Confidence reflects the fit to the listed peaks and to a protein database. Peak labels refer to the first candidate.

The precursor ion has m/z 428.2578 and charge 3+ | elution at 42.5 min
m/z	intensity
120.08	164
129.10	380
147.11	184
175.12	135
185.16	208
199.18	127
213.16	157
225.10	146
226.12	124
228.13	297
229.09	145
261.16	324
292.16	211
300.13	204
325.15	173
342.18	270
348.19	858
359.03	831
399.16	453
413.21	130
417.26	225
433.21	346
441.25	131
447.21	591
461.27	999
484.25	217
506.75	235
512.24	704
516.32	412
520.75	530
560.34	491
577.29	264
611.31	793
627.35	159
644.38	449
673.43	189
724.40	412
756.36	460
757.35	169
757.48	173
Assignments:
  175.12 y1
  417.26 y2
  516.32 y3
  644.38 y4
  229.09 b2
  300.13 b3
  413.21 b4
  627.35 y4-NH3
Hits:
* NNALLLQVK[+114.0429]R, confident
Mods: a diglycine remnant of ubiquitin on K9
Monoisotopic mass: 1281.7517 Da
Error: -0.1 ppm
Share of listed intensity explained: 14%
Cleavages seen: 7 of 9
Protein: Titin (Ttn, A2ASS6)
Position in protein: 9190-9199
Measured neutral mass: 1281.752 Da
Likely co-fragmented peptide: SSSHIVLVISNK (3+, m/z 428.58): y1 147.11, y2 261.16, y3 348.19, b4 399.16, y4 461.27, b5 512.24, y5 560.34, b6 611.31, y6 673.43, b7 724.40

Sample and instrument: The sample was taken from Mus musculus. Conditions of this sample: material: tibialis anterior muscle (pooled); extract: diGly (K-ε-GG) ubiquitin remnant peptide enrichment. Protein digestion was performed with trypsin. The instrument in this experiment was Orbitrap Fusion Lumos; ions were fragmented by HCD.